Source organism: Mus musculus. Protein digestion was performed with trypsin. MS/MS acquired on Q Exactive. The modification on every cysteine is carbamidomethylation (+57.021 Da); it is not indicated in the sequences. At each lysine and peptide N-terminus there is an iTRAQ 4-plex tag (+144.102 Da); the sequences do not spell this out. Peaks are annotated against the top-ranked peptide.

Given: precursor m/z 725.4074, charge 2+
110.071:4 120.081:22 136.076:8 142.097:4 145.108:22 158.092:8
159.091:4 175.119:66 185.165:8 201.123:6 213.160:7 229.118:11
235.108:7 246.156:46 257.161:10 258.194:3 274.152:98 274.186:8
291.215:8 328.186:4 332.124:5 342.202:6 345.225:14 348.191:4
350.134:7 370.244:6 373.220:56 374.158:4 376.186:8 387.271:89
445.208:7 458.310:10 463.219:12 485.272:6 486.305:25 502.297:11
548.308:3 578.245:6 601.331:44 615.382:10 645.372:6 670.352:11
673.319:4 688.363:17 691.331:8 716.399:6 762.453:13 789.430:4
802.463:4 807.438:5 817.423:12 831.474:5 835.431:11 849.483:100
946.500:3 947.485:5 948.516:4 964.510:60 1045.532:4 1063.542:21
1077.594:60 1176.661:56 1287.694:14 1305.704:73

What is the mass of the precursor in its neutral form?
With 1.00728 as the proton mass, (m/z − 1.00728) × 2 = 1448.800 Da.

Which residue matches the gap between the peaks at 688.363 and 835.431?
The gap amounts to 147.068; the matching residue is phenylalanine (F) at residue mass 147.068.

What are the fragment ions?
175.119 [y1] | 274.186 [y2] | 387.271 [y3] | 502.297 [y4] | 615.382 [y5] | 762.453 [y6] | 849.483 [y7] | 964.510 [y8] | 1077.594 [y9] | 1176.661 [y10] | 274.152 [b1] | 373.220 [b2] | 486.305 [b3] | 601.331 [b4] | 688.363 [b5] | 835.431 [b6] | 948.516 [b7] | 1063.542 [b8] | 158.092 [y1-NH3] | 257.161 [y2-NH3] | 370.244 [y3-NH3] | 485.272 [y4-NH3] | 831.474 [y7-H2O] | 946.500 [y8-H2O] | 947.485 [y8-NH3] | 670.352 [b5-H2O] | 817.423 [b6-H2O] | 1045.532 [b8-H2O] | 246.156 [a1] | 345.225 [a2] | 458.310 [a3] | 807.438 [a6] | 716.399 [precursor-H2O 2+] | 185.165 [VL-CO internal] | 201.123 [LD-CO internal] | 213.160 [VL internal] | 229.118 [LD internal] | 235.108 [SF internal] | 328.186 [VLD internal] | 332.124 [DSF-H2O internal] | 342.202 [LDL internal] | 348.191 [SFL internal] | 350.134 [DSF internal] | 376.186 [FLD internal] | 463.219 [LDSF internal] | 120.081 [F immonium] | 145.108 [tag ion]

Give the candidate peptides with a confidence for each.
* EVLDSFLDLVR (99%)

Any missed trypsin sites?
No missed sites.

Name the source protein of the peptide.
Amino acid transporter (Slc1a5, Q5U647), residues 182 to 192.

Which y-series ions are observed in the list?
y1, y2, y3, y4, y5, y6, y7, y8, y9 and y10.

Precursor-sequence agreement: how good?
+0.4 ppm, based on a calculated m/z of 725.4071.